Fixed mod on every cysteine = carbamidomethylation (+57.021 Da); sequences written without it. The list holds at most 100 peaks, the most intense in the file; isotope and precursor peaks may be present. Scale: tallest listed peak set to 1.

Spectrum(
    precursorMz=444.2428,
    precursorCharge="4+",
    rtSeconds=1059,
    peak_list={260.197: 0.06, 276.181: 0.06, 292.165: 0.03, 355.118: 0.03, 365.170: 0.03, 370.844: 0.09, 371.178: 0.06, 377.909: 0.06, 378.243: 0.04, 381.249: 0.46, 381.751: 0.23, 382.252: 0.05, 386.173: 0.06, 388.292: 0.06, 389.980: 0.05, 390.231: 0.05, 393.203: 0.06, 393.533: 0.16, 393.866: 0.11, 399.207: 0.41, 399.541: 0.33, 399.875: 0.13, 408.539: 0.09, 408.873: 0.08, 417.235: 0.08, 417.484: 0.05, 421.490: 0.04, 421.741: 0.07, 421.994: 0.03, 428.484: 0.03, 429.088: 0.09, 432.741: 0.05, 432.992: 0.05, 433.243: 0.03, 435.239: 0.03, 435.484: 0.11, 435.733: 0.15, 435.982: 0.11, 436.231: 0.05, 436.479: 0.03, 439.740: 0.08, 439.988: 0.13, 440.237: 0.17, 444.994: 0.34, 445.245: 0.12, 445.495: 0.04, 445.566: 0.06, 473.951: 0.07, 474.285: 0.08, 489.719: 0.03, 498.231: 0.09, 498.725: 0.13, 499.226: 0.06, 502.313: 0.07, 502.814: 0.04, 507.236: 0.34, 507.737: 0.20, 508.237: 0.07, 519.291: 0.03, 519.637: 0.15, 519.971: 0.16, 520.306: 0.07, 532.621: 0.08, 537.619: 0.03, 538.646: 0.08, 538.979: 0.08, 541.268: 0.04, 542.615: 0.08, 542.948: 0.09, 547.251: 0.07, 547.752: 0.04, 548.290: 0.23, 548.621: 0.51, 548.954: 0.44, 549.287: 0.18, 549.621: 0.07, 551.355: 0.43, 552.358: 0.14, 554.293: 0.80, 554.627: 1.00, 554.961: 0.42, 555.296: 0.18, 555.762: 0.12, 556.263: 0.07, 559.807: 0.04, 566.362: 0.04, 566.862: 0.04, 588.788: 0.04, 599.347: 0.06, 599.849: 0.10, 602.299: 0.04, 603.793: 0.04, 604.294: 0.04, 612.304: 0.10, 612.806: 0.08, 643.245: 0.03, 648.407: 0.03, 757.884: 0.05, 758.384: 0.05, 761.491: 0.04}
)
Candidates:
1. CGHCKKLEPIYKKL - secure, 99%
Mods: only the fixed ones | Elemental formula: C79H132N22O20S2 | Theoretical neutral mass: 1772.9430 Da | Mass error: -0.5 ppm | Explained intensity: 42% | Neutral mass: 1772.942 Da | Order not fixed by the main ion series: C4-K5, L7-E8
Fragment annotation: 260.197: y2, 388.292: y3, 551.355: y4, 276.181: y4++, 761.491: y6, 381.249: y6++, 502.313: y8++, 566.362: y9++, 377.909: y9+++, 473.951: y11+++, 519.637: y12+++, 389.980: y12++++, 538.646: y13+++, 355.118: b3, 643.245: b5, 386.173: b6++, 507.236: b8++, 555.762: b9++, 370.844: b9+++, 612.304: b10++, 408.539: b10+++, 757.884: b12++, 548.290: b13+++, 498.231: b8-H2O++, 498.725: b8-NH3++, 547.251: b9-NH3++, 603.793: b10-NH3++, 439.740: precursor-H2O++++, 439.988: precursor-NH3++++, 371.178: b9+++ 13C, 378.243: y9+++ 13C, 381.751: y6++ 13C, 382.252: y6++ 13C2, 390.231: y12++++ 13C, 408.873: b10+++ 13C, 440.237: precursor-NH3++++ 13C, 474.285: y11+++ 13C, 499.226: b8-NH3++ 13C, 502.814: y8++ 13C, 507.737: b8++ 13C, 508.237: b8++ 13C2, 519.971: y12+++ 13C, 520.306: y12+++ 13C2, 538.979: y13+++ 13C, 547.752: b9-NH3++ 13C, 552.358: y4 13C, 556.263: b9++ 13C, 566.862: y9++ 13C, 604.294: b10-NH3++ 13C, 612.806: b10++ 13C, 758.384: b12++ 13C

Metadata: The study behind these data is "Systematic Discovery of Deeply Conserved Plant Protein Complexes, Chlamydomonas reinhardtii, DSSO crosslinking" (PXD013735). Sample organism: Chlamydomonas reinhardtii. Experimental condition: run type: fraction series; strain: UTEX 90; material: whole-cell native extract; treatment: DSSO crosslinking (0.5 mM, 1 hour); extract: size exclusion chromatography fraction of native extract; fraction: SEC fraction 15. Proteolysis: chymotrypsin. Measured on Orbitrap Fusion Lumos (CID).